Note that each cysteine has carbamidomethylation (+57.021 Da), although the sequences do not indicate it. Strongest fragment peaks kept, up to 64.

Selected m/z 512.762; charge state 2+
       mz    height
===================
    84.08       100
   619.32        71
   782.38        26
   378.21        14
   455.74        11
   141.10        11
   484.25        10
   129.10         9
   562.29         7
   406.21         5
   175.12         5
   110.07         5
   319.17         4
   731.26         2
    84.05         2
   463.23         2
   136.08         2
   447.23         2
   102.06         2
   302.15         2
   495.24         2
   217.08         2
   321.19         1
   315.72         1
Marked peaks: y7 at 619.32, y8 at 782.38, a2 at 378.21, y6 at 562.29, b2 at 406.21, y1 at 175.12, y3 at 319.17, b3 at 463.23, Imm-Y at 136.08, y3-NH3 at 302.15
Proposed sequence: K[GG]YGGSVGSR
Chance of being right: 0.99
Mods: a diglycine remnant of ubiquitin on K1
Formula: C42H69N15O15
Theoretical neutral mass: 1023.5098 Da
Intensity explained: 46%
Cleavages seen: 5 of 8
Measured neutral mass: 1023.509 Da
Stretches of unproven order: G4-V6, G7-S8

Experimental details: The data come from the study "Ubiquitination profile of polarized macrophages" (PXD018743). Sample organism: Mus musculus. The study profiles protein ubiquitination in mouse macrophages polarized by different stimuli. Macrophages treated with PBS (control), LPS (pro-inflammatory) or IL-4 (alternative stimulation) were subjected to ubiquitin-remnant (K-ε-GG) peptide enrichment and label-free LC-MS/MS, one run per condition. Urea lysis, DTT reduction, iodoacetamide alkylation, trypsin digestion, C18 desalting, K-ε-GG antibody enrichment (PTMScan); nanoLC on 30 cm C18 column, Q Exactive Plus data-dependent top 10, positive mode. For digestion, trypsin was used. Peptides were fragmented with HCD.